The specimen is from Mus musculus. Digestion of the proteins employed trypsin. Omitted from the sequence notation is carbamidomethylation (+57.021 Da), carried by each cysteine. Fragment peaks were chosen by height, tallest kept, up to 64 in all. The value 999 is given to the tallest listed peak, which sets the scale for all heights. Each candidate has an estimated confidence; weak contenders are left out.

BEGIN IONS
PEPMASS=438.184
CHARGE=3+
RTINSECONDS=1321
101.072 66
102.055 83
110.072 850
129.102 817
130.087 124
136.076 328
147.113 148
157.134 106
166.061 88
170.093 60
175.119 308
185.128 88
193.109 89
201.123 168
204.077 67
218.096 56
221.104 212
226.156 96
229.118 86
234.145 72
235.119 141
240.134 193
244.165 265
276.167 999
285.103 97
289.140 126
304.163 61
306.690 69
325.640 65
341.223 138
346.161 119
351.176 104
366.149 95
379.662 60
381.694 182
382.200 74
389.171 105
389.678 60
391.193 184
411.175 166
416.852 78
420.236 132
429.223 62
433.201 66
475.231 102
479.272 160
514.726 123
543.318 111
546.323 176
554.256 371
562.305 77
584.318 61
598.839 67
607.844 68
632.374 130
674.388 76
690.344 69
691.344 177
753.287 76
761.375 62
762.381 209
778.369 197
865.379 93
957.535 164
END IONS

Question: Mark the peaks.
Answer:
m/z 110.072: H immonium
m/z 136.076: Y immonium
m/z 175.119: y1
m/z 221.104: b2-CH4SO
m/z 276.167: y2
m/z 285.103: b2
m/z 346.161: y5^2
m/z 389.171: y9^3
m/z 389.678: y6^2
m/z 391.193: y3
m/z 416.852: precursor-CH4SO^3
m/z 514.726: y8^2
m/z 554.256: y4
m/z 865.379: y7

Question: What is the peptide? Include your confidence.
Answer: M(+15.99)HYSSHYDTR [confident]